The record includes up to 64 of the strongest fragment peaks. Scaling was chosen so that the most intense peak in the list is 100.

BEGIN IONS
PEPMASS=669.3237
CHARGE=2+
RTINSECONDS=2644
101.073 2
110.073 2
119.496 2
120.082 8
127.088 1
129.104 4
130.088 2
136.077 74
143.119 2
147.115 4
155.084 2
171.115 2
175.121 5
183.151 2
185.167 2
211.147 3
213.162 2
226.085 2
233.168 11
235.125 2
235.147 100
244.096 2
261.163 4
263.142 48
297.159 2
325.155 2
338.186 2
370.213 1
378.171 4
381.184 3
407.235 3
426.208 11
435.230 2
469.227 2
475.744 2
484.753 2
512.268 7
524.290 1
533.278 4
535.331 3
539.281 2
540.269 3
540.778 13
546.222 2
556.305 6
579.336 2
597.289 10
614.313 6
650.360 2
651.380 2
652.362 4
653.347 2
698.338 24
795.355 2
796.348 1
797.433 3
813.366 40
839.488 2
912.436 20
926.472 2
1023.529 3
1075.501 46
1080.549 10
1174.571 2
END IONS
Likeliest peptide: YVYVDTGAMYR, 0.99
Mods: none
Formula: C61H88N14O18S
Theoretical neutral mass: 1336.6122 Da
Cleavages seen: 10 of 10
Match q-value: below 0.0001
Measured neutral mass: 1336.633 Da
Ion assignments: 175.121: y1, 338.186: y2, 469.227: y3, 540.269: y4, 597.289: y5, 698.338: y6, 813.366: y7, 912.436: y8, 1075.501: y9, 1174.571: y10, 263.142: b2, 426.208: b3, 795.355: y7-H2O, 235.147: a2, 378.171: int YVD, 136.077: Y immonium

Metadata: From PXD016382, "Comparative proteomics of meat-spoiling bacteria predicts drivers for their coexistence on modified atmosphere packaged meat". Protein cleavage by trypsin. Note that the data were acquired on Q Exactive HF-X with HCD fragmentation.